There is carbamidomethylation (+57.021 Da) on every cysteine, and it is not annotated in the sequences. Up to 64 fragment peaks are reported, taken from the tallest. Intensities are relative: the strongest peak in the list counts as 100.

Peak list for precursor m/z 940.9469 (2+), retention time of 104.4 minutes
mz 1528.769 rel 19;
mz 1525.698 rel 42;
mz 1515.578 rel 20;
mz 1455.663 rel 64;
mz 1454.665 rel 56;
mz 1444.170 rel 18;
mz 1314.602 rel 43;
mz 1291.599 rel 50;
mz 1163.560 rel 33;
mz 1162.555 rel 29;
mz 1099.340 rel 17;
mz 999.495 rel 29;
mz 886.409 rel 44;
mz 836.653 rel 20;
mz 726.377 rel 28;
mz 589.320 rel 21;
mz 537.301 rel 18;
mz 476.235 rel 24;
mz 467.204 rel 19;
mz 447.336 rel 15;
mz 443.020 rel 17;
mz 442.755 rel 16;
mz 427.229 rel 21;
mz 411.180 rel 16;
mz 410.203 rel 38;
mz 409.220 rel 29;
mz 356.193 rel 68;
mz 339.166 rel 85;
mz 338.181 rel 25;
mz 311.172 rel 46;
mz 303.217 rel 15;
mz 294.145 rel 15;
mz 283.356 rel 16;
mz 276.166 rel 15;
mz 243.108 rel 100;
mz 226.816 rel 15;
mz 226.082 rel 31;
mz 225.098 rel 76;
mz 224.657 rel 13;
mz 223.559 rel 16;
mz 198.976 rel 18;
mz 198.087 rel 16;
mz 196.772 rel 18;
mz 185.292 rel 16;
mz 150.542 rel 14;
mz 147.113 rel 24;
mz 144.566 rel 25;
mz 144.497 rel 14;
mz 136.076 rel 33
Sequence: QNIAYEYLCHLEEAK (99%)
Modifications: only the fixed ones | Calculated monoisotopic mass: 1879.8774 Da | Mass error: +1.0 ppm | Cleavages seen: 11 of 14 | Source protein: IQ motif containing GTPase activating protein 2 (iqgap2, A0A8C4IQQ0) | Taxon: Dicentrarchus labrax
Annotated peaks: b2 (243.108), b3-NH3 (339.166), b2-H2O (225.098), b3 (356.193), y11 iso1 (1455.663), y11 (1454.665), y10 (1291.599), y7 (886.409), y12 (1525.698), b4-NH3 (410.203), imm(Y) (136.076), y9 iso1 (1163.560), b2-NH3 (226.082), b4-H2O (409.220), y8 (999.495), y9 (1162.555), y6 (726.377), b3-H2O (338.181), y4 (476.235), y1 (147.113), y5 (589.320), b4 (427.229), int LCH (411.180)

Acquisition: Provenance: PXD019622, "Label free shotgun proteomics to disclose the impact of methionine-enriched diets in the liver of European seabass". Derived from Dicentrarchus labrax. Experimental condition: material: liver; time: 85 days of feeding. enzyme=trypsin. These spectra were measured on Q Exactive.